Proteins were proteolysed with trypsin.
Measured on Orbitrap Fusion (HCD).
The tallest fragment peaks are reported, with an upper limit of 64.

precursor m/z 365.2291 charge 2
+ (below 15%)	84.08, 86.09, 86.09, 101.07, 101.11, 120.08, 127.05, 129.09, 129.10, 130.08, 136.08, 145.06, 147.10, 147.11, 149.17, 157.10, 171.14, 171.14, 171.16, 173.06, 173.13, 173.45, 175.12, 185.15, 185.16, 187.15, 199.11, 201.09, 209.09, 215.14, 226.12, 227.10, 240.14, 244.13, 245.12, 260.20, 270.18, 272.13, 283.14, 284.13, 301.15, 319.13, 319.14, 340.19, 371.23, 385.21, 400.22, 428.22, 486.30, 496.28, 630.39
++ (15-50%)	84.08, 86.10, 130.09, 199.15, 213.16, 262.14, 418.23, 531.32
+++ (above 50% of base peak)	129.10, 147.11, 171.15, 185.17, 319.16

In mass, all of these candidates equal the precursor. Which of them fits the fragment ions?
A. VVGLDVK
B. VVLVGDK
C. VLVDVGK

B, that is, VVLVGDK. b and y ions with a match: 4 for A, 7 for B and 4 for C.

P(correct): 99%
What each peak is: 171.15 a2, 319.16 y3, 129.10 y1-H2O, 147.11 y1, 185.17 internal-VL-CO, 86.10 Imm-L/I, 418.23 y4, 130.09 y1-NH3, 262.14 y2, 213.16 internal-VL, 84.08 Imm-K-NH3, 531.32 y5, 199.15 b2, 272.13 internal-VGD, 244.13 y2-H2O, 301.15 y3-H2O, 630.39 y6, 270.18 internal-LVG, 385.21 internal-LVGD, 157.10 internal-VG, 245.12 y2-NH3, 101.11 Imm-K, 173.06 internal-GD, 145.06 internal-GD-CO, 400.22 y4-H2O